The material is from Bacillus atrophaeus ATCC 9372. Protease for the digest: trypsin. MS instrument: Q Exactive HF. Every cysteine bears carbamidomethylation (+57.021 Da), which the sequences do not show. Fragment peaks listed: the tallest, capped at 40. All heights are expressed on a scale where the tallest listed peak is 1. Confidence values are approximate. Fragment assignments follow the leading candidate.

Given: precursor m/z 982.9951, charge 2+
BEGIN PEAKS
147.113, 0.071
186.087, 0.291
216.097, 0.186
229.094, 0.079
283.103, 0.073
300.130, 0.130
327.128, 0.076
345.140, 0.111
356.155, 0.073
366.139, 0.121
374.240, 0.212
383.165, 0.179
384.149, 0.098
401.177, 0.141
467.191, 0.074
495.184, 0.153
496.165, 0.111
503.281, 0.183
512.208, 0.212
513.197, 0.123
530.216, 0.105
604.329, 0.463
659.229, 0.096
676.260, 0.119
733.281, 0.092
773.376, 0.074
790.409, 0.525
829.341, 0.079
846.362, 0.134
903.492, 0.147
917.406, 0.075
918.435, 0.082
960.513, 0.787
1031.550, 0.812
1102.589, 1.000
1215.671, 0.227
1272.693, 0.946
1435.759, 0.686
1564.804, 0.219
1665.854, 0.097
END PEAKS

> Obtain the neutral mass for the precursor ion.
Computed: 1963.976 Da. Method: (m/z − 1.00728) × 2.

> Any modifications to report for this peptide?
No modifications to list.

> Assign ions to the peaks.
147.113 y1 +K, 374.240 y3 +NL, 503.281 y4 +E, 604.329 y5 +T, 790.409 y6 +W, 903.492 y7 +L, 960.513 y8 +G, 1031.550 y9 +A, 1102.589 y10 +A, 1215.671 y11 +L, 1272.693 y12 +G, 1435.759 y13 +Y, 1564.804 y14 +E, 1665.854 y15 +T, 186.087 b2 +AN, 300.130 b3 +N, 401.177 b4 +T, 530.216 b5 +E, 773.376 y6-17, 283.103 b3-17, 383.165 b4-18, 384.149 b4-17, 512.208 b5-18, 513.197 b5-17, 676.260 b6-17, 733.281 b7-17, 846.362 b8-17, 917.406 b9-17, 216.097 internal-NT, 229.094 internal-NN, 327.128 internal-NTE-18, 345.140 internal-NTE

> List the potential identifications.
ANNTEYGLAAGLWTENLK - 0.90

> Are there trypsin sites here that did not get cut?
Missed cleavages: none.

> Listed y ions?
y1, y3, y4, y5, y6, y7, y8, y9, y10, y11, y12, y13, y14 and y15.

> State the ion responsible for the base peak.
Ion: y10. m/z: 1102.589. Corresponds to the last 10 residues (AAGLWTENLK), charge 1+.